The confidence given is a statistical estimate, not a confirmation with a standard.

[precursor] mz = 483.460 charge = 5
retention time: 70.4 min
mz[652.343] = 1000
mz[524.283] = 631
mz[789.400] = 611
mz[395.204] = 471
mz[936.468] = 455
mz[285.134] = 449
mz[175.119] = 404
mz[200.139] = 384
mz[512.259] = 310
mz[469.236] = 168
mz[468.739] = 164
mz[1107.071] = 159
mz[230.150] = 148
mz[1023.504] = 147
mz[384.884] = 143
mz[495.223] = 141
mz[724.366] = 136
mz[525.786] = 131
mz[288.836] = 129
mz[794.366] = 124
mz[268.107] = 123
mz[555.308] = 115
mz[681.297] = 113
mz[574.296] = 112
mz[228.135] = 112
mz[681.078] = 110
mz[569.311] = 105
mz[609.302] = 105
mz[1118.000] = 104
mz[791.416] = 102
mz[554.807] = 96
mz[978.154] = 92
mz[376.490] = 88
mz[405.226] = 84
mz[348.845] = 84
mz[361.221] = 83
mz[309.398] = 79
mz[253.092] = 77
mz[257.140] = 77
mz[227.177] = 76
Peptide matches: {"TKLEEHLEGIVNIFHQYSVR as its M+1 isotope": "90%"}
PTMs: none; Protein's organism: Homo sapiens; Measured neutral mass: 2412.264 Da (M+1 peak); Residues whose order the peaks leave open: T1-K2, L3-I13, S18-V19
Fragment annotation: y5 at 652.343 | y4 at 524.283 | y6 at 789.400 | y6^2 at 395.204 | y7 at 936.468 | FH internal at 285.134 | y1 at 175.119 | NI-CO internal at 200.139 | NIFH internal at 512.259 | y7^2 at 468.739 | b2 at 230.150 | NI internal at 228.135 | y3 at 361.221 | FH-CO internal at 257.140

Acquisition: The material is from Homo sapiens. Sample conditions: material: urinary exosomes. Protease used: trypsin. The spectra were recorded with HCD fragmentation.